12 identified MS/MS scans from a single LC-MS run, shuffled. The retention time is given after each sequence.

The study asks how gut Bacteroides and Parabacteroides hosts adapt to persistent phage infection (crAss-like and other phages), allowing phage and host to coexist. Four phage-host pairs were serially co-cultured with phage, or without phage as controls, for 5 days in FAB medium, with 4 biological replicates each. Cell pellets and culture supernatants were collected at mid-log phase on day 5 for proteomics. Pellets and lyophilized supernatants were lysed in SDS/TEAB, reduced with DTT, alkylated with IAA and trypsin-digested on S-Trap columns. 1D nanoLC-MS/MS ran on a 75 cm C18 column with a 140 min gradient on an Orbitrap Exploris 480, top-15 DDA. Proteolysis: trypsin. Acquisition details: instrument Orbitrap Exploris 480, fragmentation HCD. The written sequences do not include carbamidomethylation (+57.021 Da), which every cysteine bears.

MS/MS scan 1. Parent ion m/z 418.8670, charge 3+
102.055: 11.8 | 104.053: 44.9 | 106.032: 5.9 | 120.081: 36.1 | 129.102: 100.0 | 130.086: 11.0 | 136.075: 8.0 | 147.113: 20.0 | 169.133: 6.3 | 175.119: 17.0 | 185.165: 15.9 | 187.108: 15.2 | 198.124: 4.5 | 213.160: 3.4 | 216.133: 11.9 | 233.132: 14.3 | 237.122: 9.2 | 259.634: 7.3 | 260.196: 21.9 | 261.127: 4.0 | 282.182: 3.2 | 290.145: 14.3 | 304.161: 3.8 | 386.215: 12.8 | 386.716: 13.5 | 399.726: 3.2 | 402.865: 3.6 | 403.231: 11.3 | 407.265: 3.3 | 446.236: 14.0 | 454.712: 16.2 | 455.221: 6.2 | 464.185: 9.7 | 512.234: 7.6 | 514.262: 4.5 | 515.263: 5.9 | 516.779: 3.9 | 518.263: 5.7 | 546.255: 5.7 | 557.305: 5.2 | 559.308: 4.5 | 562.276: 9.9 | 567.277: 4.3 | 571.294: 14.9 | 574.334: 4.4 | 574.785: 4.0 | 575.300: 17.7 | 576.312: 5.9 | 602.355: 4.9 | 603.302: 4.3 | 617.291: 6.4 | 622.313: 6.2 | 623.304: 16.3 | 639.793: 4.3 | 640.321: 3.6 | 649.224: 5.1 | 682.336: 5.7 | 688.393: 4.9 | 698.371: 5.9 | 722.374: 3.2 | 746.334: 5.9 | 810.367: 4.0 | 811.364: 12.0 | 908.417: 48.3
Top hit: MSKPECDFIK
Match confidence: firm
Alternatives: none
Peak labels:
| m/z | ion |
|---|---|
| 102.06 | imm. E |
| 104.05 | imm. M |
| 120.08 | imm. F |
| 129.10 | y1-H2O |
| 130.09 | y1-NH3 |
| 147.11 | y1 |
| 260.20 | y2 |
| 407.27 | y3 |
| 454.71 | y7++ |
| 562.28 | y9++ |
| 649.22 | internal-PECDF |
| 811.36 | y6 |
| 908.42 | y7 |
Eluted at 45.1 min

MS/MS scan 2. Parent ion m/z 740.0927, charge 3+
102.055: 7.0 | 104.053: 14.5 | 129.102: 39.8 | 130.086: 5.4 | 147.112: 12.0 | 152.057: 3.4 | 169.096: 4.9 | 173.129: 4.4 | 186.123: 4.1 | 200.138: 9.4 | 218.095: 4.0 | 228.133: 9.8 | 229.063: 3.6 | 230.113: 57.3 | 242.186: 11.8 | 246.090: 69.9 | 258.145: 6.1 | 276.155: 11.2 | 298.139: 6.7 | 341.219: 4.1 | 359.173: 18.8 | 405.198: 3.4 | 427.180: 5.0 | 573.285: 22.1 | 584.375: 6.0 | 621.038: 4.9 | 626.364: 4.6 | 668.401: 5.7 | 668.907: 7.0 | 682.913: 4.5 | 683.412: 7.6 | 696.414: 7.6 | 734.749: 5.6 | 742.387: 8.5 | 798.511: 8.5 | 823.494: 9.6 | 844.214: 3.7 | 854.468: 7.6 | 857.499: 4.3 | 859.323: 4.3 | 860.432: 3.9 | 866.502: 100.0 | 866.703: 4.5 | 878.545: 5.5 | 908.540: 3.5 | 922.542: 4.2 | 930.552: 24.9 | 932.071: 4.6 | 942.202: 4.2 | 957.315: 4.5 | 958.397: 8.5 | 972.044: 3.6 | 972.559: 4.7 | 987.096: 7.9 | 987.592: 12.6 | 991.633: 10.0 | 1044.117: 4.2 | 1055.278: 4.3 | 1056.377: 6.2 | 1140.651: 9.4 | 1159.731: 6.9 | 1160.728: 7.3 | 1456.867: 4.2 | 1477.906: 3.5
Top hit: MNIKPLADRVLILPAPAEEK
Match confidence: firm
Alternatives: none
Peak labels:
| m/z | ion |
|---|---|
| 102.06 | imm. E |
| 104.05 | imm. M |
| 129.10 | y1-H2O |
| 130.09 | y1-NH3 |
| 147.11 | y1 |
| 169.10 | internal-PA |
| 200.14 | internal-NI-CO |
| 218.10 | a2 |
| 228.13 | internal-NI |
| 229.06 | b2-NH3 |
| 242.19 | internal-IK |
| 246.09 | b2 |
| 258.15 | y2-H2O |
| 276.16 | y2 |
| 298.14 | internal-PAE |
| 359.17 | b3 |
| 405.20 | y3 |
| 427.18 | internal-PAEE |
| 573.29 | y5 |
| 626.36 | b11++ |
| 668.40 | y12++ |
| 668.91 | y12++ iso1 |
| 682.91 | b12++ |
| 696.41 | y19+++ |
| 823.49 | b15++ |
| 854.47 | y8 |
| 857.50 | y16-H2O++ |
| 866.50 | y16++ |
| 930.55 | y17++ |
| 972.04 | b18++ |
| 987.10 | y18++ |
| 987.59 | y18++ iso1 |
| 1044.12 | y19++ |
| 1477.91 | b13 |
Eluted at 113.3 min

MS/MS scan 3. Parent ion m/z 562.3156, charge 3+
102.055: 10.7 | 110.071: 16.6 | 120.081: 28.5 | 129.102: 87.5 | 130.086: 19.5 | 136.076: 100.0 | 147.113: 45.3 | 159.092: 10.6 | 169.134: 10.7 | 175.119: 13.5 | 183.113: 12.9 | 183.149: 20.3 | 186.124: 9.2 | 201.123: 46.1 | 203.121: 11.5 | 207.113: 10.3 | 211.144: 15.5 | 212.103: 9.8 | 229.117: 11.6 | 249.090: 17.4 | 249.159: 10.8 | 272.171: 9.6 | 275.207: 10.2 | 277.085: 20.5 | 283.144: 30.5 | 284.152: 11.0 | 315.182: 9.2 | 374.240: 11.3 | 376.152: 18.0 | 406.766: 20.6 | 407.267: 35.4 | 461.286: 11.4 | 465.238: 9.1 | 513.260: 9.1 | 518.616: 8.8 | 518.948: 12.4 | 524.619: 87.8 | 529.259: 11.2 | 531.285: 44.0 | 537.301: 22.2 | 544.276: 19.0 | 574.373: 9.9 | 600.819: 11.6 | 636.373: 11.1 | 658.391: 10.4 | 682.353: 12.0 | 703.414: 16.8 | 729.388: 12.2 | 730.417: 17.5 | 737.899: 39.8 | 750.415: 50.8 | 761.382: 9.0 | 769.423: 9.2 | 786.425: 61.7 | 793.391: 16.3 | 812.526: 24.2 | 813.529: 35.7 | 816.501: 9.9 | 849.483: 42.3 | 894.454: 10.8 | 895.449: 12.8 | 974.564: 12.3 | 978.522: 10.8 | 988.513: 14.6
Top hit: LPNEEKSALEIWKK
Match confidence: firm
Alternatives: none
Peak labels:
| m/z | ion |
|---|---|
| 102.06 | imm. E |
| 129.10 | y1-H2O |
| 130.09 | y1-NH3 |
| 147.11 | y1 |
| 159.09 | imm. W |
| 183.15 | a2 |
| 211.14 | b2 |
| 275.21 | y2 |
| 461.29 | y3 |
| 524.62 | y13+++ |
| 574.37 | y4 |
| 703.41 | y5 |
| 729.39 | y12-NH3++ |
| 737.90 | y12++ |
| 786.43 | y13++ |
| 816.50 | y6 |
| 974.56 | y8 |
Looks chimeric with: M[+15.9949]EVNVYNIK (2+), giving b2 277.09, y3 374.24, b3 376.15, y4 537.30, y5 636.37, y6 750.42, y7 849.48, y8 978.52
Eluted at 56.9 min

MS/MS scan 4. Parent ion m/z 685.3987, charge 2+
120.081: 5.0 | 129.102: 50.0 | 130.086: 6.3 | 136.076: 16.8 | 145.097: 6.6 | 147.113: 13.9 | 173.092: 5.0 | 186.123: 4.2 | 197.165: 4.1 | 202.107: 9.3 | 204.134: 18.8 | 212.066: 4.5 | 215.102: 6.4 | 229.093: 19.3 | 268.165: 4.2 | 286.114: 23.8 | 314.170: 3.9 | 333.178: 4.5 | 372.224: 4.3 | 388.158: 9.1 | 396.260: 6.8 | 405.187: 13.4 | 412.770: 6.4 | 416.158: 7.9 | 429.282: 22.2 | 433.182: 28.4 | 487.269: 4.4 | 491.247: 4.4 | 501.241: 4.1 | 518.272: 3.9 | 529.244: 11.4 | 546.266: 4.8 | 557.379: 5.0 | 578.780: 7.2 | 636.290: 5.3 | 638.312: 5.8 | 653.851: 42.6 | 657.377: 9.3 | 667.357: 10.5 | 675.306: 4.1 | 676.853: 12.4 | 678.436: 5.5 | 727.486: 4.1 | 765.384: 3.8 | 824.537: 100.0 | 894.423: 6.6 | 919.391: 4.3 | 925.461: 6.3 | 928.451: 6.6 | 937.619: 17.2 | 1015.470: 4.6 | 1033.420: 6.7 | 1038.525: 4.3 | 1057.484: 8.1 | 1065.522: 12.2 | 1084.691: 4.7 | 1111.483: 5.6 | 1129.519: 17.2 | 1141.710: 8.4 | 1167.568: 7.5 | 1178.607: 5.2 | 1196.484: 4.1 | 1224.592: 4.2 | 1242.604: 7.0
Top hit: NNGFIPGIKPGKK
Match confidence: firm
Alternatives: none
Peak labels:
| m/z | ion |
|---|---|
| 120.08 | imm. F |
| 129.10 | y1-H2O |
| 130.09 | y1-NH3 |
| 147.11 | y1 |
| 186.12 | internal-GK |
| 212.07 | b2-NH3 |
| 229.09 | b2 |
| 268.17 | internal-IPG |
| 286.11 | b3 |
| 396.26 | internal-PGIK |
| 405.19 | a4 |
| 412.77 | y8++ |
| 416.16 | b4-NH3 |
| 429.28 | y4 |
| 433.18 | b4 |
| 518.27 | a5 |
| 529.24 | b5-NH3 |
| 546.27 | b5 |
| 557.38 | y5 |
| 727.49 | y7 |
| 824.54 | y8 |
| 937.62 | y9 |
| 1084.69 | y10 |
| 1141.71 | y11 |
Looks chimeric with: KIGM[+15.9949]TSVFSAEGK (2+), giving y2 204.13, y3 333.18, y5 491.25, y6 638.31, y9 925.46, b10 1038.53, y11 1129.52, b11 1167.57, b12 1224.59, y12 1242.60
Eluted at 44.0 min

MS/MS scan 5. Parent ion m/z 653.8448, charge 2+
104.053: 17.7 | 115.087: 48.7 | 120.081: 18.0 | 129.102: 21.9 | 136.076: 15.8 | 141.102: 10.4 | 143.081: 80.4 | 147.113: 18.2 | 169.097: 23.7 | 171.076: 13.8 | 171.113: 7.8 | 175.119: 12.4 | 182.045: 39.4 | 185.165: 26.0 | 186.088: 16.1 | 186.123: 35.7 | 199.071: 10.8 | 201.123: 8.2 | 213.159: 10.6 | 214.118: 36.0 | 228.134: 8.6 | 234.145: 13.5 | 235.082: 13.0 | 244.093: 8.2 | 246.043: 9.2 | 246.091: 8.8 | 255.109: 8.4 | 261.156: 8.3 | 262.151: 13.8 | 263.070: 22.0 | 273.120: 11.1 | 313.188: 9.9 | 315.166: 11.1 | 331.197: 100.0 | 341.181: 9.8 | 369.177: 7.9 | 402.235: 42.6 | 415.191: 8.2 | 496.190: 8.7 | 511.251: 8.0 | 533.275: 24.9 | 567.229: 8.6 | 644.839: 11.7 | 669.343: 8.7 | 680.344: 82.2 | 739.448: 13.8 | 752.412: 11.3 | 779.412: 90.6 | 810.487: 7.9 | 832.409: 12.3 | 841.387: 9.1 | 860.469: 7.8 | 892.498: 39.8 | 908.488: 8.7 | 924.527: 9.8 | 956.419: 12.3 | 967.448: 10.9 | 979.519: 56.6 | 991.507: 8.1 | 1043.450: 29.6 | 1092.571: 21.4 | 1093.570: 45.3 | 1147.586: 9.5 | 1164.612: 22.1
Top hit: AAANSLVFMAPSK
Match confidence: firm
Alternatives: none
Peak labels:
| m/z | ion |
|---|---|
| 104.05 | imm. M |
| 115.09 | a2 |
| 120.08 | imm. F |
| 129.10 | y1-H2O |
| 141.10 | internal-AP-CO |
| 143.08 | b2 |
| 147.11 | y1 |
| 169.10 | internal-AP |
| 185.17 | internal-LV-CO |
| 186.09 | internal-AN |
| 186.12 | a3 |
| 201.12 | internal-SL |
| 213.16 | internal-LV |
| 214.12 | b3 |
| 234.15 | y2 |
| 255.11 | internal-ANS-H2O |
| 273.12 | internal-ANS |
| 313.19 | y3-H2O |
| 315.17 | internal-NSL |
| 331.20 | y3 |
| 402.24 | y4 |
| 415.19 | b5 |
| 511.25 | b6-NH3 |
| 533.28 | y5 |
| 644.84 | parent-H2O++ |
| 680.34 | y6 |
| 779.41 | y7 |
| 892.50 | y8 |
| 979.52 | y9 |
| 1093.57 | y10 |
| 1147.59 | y11-NH3 |
| 1164.61 | y11 |
Eluted at 68.5 min

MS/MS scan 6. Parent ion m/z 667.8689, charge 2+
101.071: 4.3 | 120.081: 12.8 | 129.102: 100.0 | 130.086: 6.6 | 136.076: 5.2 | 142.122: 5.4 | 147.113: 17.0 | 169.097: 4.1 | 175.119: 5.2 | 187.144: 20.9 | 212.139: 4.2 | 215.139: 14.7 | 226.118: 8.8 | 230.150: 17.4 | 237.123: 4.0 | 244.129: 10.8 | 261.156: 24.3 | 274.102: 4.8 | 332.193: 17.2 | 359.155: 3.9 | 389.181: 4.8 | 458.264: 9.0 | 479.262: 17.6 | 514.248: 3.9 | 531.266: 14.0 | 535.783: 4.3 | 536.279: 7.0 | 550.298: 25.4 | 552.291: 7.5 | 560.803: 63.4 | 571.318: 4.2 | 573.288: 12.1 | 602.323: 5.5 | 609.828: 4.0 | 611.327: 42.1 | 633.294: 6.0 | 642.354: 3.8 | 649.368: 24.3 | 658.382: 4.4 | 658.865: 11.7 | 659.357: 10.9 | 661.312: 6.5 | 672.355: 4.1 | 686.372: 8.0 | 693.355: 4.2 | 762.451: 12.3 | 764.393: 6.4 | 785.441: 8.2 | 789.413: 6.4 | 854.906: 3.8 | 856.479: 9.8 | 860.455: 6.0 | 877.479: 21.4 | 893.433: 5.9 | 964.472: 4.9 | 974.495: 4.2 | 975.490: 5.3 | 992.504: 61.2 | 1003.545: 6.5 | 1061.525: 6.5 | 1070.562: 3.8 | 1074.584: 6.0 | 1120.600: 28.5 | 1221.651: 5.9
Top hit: LTKDDIVAFANK
Match confidence: firm
Alternatives: none
Peak labels:
| m/z | ion |
|---|---|
| 120.08 | imm. F |
| 129.10 | y1-H2O |
| 130.09 | y1-NH3 |
| 147.11 | y1 |
| 187.14 | a2 |
| 212.14 | internal-TK-H2O |
| 215.14 | b2 |
| 230.15 | internal-TK |
| 244.13 | y2-NH3 |
| 261.16 | y2 |
| 332.19 | y3 |
| 359.16 | internal-KDD |
| 458.26 | b4 |
| 479.26 | y4 |
| 550.30 | y5 |
| 552.29 | y10-NH3++ |
| 560.80 | y10++ |
| 573.29 | b5 |
| 602.32 | y11-H2O++ |
| 611.33 | y11++ |
| 649.37 | y6 |
| 658.38 | a6 |
| 658.87 | parent-H2O++ |
| 659.36 | parent-NH3++ |
| 686.37 | b6 |
| 762.45 | y7 |
| 785.44 | b7 |
| 856.48 | b8 |
| 860.46 | y8-NH3 |
| 877.48 | y8 |
| 974.50 | y9-H2O |
| 992.50 | y9 |
| 1003.55 | b9 |
| 1074.58 | b10 |
| 1120.60 | y10 |
| 1221.65 | y11 |
Eluted at 58.6 min

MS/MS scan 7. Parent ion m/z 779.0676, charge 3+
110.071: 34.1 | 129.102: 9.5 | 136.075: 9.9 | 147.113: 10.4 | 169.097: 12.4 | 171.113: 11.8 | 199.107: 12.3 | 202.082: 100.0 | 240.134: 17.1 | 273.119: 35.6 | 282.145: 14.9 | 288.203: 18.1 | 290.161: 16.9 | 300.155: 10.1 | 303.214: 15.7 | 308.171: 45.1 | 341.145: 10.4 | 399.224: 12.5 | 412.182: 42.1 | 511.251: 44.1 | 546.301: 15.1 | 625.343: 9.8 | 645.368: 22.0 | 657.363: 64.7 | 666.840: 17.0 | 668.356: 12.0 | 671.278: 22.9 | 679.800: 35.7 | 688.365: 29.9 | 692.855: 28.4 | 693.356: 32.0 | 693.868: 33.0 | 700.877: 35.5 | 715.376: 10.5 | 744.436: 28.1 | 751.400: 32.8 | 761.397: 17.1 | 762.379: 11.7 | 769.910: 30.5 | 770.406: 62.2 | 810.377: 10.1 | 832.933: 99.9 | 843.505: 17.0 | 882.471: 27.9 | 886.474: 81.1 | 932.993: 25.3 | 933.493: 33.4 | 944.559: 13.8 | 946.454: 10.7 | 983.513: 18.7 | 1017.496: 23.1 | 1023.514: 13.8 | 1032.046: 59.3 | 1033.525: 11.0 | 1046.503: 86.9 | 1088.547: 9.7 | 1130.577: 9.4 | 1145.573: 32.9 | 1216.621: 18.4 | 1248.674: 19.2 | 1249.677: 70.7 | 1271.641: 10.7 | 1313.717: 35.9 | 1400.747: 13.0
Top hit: SNAPTTVYTSPGNTTVVVQDRK
Match confidence: firm
Alternatives: none
Peak labels:
| m/z | ion |
|---|---|
| 129.10 | y1-H2O |
| 136.08 | imm. Y |
| 147.11 | y1 |
| 202.08 | b2 |
| 273.12 | b3 |
| 282.15 | internal-PTT-H2O |
| 300.16 | internal-PTT |
| 303.21 | y2 |
| 399.22 | internal-PTTV |
| 546.30 | y4 |
| 645.37 | y5 |
| 657.36 | y12++ |
| 688.37 | y19+++ |
| 700.88 | y13++ |
| 744.44 | y6 |
| 751.40 | y14++ |
| 832.93 | y15++ |
| 843.51 | y7 |
| 882.47 | y16++ |
| 932.99 | y17++ |
| 933.49 | y17++ iso1 |
| 944.56 | y8 |
| 983.51 | y18++ |
| 1032.05 | y19++ |
| 1313.72 | y12 |
| 1400.75 | y13 |
Eluted at 52.3 min

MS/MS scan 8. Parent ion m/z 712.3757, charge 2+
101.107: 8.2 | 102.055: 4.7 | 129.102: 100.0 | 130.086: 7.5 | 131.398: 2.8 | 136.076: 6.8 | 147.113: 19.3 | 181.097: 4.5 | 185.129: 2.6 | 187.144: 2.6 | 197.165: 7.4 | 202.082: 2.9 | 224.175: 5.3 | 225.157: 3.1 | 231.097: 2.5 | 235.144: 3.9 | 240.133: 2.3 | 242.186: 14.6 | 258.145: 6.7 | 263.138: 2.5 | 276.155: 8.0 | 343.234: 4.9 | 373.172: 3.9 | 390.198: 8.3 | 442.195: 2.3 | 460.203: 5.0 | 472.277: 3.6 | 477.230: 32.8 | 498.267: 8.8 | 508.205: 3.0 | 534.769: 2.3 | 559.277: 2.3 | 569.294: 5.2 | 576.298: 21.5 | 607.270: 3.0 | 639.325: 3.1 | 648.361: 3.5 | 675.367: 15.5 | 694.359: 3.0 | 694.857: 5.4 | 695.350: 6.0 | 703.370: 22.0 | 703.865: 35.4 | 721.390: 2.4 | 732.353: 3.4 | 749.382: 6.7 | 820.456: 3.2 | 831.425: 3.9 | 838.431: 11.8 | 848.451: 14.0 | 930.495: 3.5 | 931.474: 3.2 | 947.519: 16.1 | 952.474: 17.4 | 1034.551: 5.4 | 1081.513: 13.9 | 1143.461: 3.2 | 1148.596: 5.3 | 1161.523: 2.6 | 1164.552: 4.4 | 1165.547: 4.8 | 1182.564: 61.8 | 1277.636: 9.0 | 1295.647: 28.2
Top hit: KLTENYVVSNEK
Match confidence: firm
Alternatives: none
Peak labels:
| m/z | ion |
|---|---|
| 101.11 | a1 |
| 102.06 | imm. E |
| 129.10 | y1-H2O |
| 130.09 | y1-NH3 |
| 136.08 | imm. Y |
| 147.11 | y1 |
| 202.08 | internal-SN |
| 224.18 | b2-H2O |
| 225.16 | b2-NH3 |
| 231.10 | internal-TE |
| 235.14 | internal-YV-CO |
| 242.19 | b2 |
| 258.15 | y2-H2O |
| 263.14 | internal-YV |
| 276.16 | y2 |
| 343.23 | b3 |
| 373.17 | y3-NH3 |
| 390.20 | y3 |
| 460.20 | y4-NH3 |
| 472.28 | b4 |
| 477.23 | y4 |
| 508.21 | internal-TENY |
| 559.28 | y5-NH3 |
| 569.29 | b5-NH3 |
| 576.30 | y5 |
| 639.33 | b11++ |
| 675.37 | y6 |
| 703.37 | parent-H2O++ |
| 703.87 | parent-NH3++ |
| 721.39 | a6 |
| 732.35 | b6-NH3 |
| 749.38 | b6 |
| 820.46 | a7 |
| 831.43 | b7-NH3 |
| 838.43 | y7 |
| 848.45 | b7 |
| 930.50 | b8-NH3 |
| 947.52 | b8 |
| 952.47 | y8 |
| 1034.55 | b9 |
| 1081.51 | y9 |
| 1148.60 | b10 |
| 1164.55 | y10-H2O |
| 1165.55 | y10-NH3 |
| 1182.56 | y10 |
| 1277.64 | b11 |
| 1295.65 | y11 |
Eluted at 40.4 min

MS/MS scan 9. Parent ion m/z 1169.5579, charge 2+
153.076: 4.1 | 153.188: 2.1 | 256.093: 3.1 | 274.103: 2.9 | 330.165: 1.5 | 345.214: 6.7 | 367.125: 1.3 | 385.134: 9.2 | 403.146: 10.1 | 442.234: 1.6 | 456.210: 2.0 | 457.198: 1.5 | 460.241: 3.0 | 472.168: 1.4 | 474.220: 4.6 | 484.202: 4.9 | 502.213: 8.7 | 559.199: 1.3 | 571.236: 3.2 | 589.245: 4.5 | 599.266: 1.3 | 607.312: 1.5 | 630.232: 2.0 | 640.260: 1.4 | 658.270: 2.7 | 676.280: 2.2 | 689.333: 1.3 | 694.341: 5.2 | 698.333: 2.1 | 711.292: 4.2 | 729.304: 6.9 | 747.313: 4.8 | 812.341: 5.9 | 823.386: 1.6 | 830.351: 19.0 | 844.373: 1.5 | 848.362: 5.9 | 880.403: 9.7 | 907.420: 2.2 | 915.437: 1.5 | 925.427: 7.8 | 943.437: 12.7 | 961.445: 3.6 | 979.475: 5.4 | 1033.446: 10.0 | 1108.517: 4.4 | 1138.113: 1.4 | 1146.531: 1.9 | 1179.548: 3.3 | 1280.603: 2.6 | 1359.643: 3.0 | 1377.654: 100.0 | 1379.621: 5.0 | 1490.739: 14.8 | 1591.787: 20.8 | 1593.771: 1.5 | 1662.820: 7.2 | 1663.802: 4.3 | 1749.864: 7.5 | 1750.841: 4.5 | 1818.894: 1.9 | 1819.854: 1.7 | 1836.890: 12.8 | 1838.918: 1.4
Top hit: DGTEVSSATLPTAEVGESFDPTK
Match confidence: good
Alternatives: none
Peak labels:
| m/z | ion |
|---|---|
| 256.09 | b3-H2O |
| 274.10 | b3 |
| 330.17 | internal-TEV |
| 345.21 | y3 |
| 385.13 | b4-H2O |
| 403.15 | b4 |
| 442.23 | y4-H2O |
| 460.24 | y4 |
| 474.22 | a5 |
| 484.20 | b5-H2O |
| 502.21 | b5 |
| 571.24 | b6-H2O |
| 589.25 | b6 |
| 607.31 | y5 |
| 658.27 | b7-H2O |
| 676.28 | b7 |
| 689.33 | y13++ |
| 694.34 | y6 |
| 729.30 | b8-H2O |
| 747.31 | b8 |
| 823.39 | y7 |
| 830.35 | b9-H2O |
| 848.36 | b9 |
| 880.40 | y8 |
| 943.44 | b10-H2O |
| 961.45 | b10 |
| 979.48 | y9 |
| 1108.52 | y10 |
| 1179.55 | y11 |
| 1280.60 | y12 |
| 1377.65 | y13 |
| 1490.74 | y14 |
| 1591.79 | y15 |
| 1662.82 | y16 |
| 1749.86 | y17 |
| 1818.89 | y18-H2O |
| 1819.85 | y18-NH3 |
| 1836.89 | y18 |
Eluted at 87.4 min

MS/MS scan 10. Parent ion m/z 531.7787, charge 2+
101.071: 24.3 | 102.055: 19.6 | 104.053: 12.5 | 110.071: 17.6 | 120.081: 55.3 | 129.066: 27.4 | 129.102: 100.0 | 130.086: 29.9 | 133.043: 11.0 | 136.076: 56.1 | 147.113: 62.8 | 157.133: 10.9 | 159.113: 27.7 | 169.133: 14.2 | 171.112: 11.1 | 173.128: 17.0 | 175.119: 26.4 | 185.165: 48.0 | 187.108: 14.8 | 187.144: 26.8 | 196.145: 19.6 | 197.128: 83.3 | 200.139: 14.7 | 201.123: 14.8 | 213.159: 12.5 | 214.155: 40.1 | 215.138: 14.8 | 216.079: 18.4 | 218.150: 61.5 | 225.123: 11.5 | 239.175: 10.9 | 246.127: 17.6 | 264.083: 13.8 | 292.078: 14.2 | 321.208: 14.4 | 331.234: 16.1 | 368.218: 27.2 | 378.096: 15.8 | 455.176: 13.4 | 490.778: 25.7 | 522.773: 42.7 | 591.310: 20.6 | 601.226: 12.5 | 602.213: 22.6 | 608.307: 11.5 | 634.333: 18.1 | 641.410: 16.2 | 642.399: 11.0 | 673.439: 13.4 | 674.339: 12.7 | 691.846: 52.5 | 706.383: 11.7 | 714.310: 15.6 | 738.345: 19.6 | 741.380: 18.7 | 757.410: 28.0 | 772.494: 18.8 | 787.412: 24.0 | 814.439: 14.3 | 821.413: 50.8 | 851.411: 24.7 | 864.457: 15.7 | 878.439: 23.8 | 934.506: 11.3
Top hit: QIDDM[+15.9949]LIAK
Match confidence: firm
Alternatives: none
Peak labels:
| m/z | ion |
|---|---|
| 101.07 | a1 |
| 104.05 | imm. M |
| 129.10 | y1-H2O |
| 130.09 | y1-NH3 |
| 147.11 | y1 |
| 200.14 | y2-H2O |
| 201.12 | y2-NH3 |
| 214.16 | a2 |
| 218.15 | y2 |
| 225.12 | b2-NH3 |
| 331.23 | y3 |
| 378.10 | internal-DDM[+15.9949] |
| 455.18 | b4-NH3 |
| 522.77 | parent-H2O++ |
| 601.23 | b5-H2O |
| 602.21 | b5-NH3 |
| 706.38 | y6 |
| 714.31 | b6-H2O |
| 757.41 | y7-CH4SO |
| 821.41 | y7 |
| 934.51 | y8 |
Eluted at 61.9 min

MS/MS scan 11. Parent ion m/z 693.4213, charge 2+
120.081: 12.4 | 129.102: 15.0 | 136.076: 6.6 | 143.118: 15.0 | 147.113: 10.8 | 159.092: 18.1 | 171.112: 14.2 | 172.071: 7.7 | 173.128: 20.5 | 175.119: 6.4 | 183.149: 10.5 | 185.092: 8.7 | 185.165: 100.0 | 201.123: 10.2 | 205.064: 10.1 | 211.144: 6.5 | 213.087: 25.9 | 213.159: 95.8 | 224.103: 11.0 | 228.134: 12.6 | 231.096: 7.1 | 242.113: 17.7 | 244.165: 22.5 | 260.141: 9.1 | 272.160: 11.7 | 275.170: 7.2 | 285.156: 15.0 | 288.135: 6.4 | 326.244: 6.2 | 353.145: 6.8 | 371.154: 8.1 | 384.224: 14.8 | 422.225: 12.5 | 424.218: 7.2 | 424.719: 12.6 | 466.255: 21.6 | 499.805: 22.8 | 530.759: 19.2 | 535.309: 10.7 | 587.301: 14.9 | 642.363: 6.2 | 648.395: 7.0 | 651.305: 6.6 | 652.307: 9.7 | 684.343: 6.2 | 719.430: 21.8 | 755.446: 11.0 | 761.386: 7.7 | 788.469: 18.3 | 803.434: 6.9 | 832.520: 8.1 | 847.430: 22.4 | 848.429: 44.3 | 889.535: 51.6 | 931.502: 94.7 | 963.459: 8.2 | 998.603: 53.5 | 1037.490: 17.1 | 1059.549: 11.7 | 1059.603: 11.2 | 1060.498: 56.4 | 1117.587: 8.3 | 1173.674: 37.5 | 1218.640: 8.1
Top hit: VINGLGIAIISTSK
Match confidence: firm
Alternatives: none
Peak labels:
| m/z | ion |
|---|---|
| 129.10 | y1-H2O |
| 147.11 | y1 |
| 185.17 | a2 |
| 213.16 | b2 |
| 228.13 | internal-GLG |
| 285.16 | internal-ING |
| 384.22 | b4 |
| 422.23 | y4 |
| 535.31 | y5 |
| 648.40 | y6 |
| 719.43 | y7 |
| 832.52 | y8 |
| 889.54 | y9 |
| 1173.67 | y12 |
Eluted at 87.7 min

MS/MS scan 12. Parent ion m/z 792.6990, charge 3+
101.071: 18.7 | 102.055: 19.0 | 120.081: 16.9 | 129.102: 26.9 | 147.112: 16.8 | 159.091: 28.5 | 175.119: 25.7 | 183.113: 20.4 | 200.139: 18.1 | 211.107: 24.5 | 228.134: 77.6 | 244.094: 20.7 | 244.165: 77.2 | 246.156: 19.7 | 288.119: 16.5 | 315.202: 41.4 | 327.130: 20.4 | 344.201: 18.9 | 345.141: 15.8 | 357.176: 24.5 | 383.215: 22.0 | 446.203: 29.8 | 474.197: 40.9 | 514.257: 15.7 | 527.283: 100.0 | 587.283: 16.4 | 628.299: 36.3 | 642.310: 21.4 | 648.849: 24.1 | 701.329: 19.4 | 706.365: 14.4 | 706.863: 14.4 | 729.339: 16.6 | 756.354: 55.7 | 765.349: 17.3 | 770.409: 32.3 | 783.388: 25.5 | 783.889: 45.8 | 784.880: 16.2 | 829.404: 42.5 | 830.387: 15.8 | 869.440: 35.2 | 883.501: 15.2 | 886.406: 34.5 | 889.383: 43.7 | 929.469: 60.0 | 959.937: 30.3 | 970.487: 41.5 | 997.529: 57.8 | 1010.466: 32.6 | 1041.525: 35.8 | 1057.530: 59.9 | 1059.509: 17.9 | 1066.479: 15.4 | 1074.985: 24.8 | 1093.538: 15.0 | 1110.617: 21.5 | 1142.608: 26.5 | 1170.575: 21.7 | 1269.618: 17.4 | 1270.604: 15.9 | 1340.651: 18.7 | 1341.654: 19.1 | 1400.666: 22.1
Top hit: LNETFNQETEEATLQNMHAR
Match confidence: firm
Alternatives: none
Peak labels:
| m/z | ion |
|---|---|
| 101.07 | imm. Q |
| 102.06 | imm. E |
| 120.08 | imm. F |
| 175.12 | y1 |
| 200.14 | a2 |
| 211.11 | b2-NH3 |
| 228.13 | b2 |
| 246.16 | y2 |
| 327.13 | internal-NET-H2O |
| 345.14 | internal-NET |
| 357.18 | b3 |
| 383.22 | y3 |
| 514.26 | y4 |
| 587.28 | b5-H2O |
| 628.30 | y5 |
| 701.33 | b6-H2O |
| 756.35 | y6 |
| 765.35 | y13++ |
| 869.44 | y7 |
| 886.41 | y15++ |
| 959.94 | y16++ |
| 970.49 | y8 |
| 1010.47 | y17++ |
| 1041.53 | y9 |
| 1066.48 | y18-NH3++ |
| 1074.99 | y18++ |
| 1170.58 | y10 |
| 1400.67 | y12 |
Eluted at 62.0 min